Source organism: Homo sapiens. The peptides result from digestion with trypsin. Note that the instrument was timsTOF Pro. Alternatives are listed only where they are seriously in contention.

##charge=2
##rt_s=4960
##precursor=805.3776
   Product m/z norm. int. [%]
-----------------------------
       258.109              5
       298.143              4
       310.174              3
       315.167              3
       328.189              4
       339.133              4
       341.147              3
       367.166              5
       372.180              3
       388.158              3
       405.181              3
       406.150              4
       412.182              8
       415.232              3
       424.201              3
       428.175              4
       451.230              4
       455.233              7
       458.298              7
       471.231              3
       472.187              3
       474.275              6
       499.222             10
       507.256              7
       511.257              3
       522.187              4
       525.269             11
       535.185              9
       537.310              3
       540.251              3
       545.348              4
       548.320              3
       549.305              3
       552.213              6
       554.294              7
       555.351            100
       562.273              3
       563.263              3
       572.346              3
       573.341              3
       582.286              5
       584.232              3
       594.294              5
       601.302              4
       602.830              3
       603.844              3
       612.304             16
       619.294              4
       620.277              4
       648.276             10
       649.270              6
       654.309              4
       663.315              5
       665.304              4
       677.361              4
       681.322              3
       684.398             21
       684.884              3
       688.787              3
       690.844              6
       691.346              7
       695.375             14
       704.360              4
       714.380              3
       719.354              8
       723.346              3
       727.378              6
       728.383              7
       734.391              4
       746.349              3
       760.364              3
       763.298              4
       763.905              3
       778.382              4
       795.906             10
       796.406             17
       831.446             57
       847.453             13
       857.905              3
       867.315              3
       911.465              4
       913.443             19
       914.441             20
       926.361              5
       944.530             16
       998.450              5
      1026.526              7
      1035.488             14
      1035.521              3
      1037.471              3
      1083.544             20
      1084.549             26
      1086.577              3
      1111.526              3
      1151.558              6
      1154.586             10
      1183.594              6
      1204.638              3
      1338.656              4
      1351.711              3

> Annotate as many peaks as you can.
555.351 y5+, 684.398 y6+, 612.304 b5+, 847.453 y7+, 499.222 b4+, 458.298 y4+, 594.294 b5-H2O+, 998.450 y8+, 926.361 b7+, 763.298 b6+, 1111.526 y9+, 511.257 int SYFL

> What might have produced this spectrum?
TSYFLC[Trioxidation]YEPPTIK (90%)

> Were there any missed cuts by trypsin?
No, none.

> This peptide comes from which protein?
Glucose 1,6-bisphosphate synthase (PGM2L1, Q6PCE3), residues 489 to 501.

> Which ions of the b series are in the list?
b4, b5, b6 and b7.